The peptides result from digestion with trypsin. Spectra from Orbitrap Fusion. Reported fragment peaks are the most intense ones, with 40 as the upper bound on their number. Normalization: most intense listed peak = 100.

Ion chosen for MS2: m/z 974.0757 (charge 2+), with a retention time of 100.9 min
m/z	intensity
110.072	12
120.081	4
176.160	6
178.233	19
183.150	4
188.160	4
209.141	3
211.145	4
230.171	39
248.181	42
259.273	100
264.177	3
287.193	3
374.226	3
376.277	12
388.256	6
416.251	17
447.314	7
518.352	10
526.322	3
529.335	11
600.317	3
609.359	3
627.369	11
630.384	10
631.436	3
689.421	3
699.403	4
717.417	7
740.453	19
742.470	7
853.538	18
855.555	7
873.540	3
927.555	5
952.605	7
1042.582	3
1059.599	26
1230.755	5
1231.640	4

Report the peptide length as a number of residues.
It has 13 residues.

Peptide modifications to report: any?
Yes, it is modified: a TMT 6/10/11-plex tag on the N-terminus and a TMT 6/10/11-plex tag on K13.

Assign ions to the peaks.
* 230.17 = intact tag
* 416.25 = b1
* 376.28 = y1
* 529.34 = b2
* 518.35 = y3
* 630.38 = b3
* 717.42 = b4
* 447.31 = y2
* 742.47 = y5-NH3
* 388.26 = a1
* 927.56 = b6
* 1230.76 = y9
* 699.40 = b4-H2O
* 120.08 = immonium F
* 631.44 = y4
* 873.54 = y6
* 689.42 = a4
* 600.32 = int PLFNQ

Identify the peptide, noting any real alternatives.
[+229.1629]-WLTSPLFNQLAAK[+229.1629] [99%]

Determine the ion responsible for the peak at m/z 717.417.
m/z 717.417, ion b4, the first 4 residues (WLTS), charge 1+.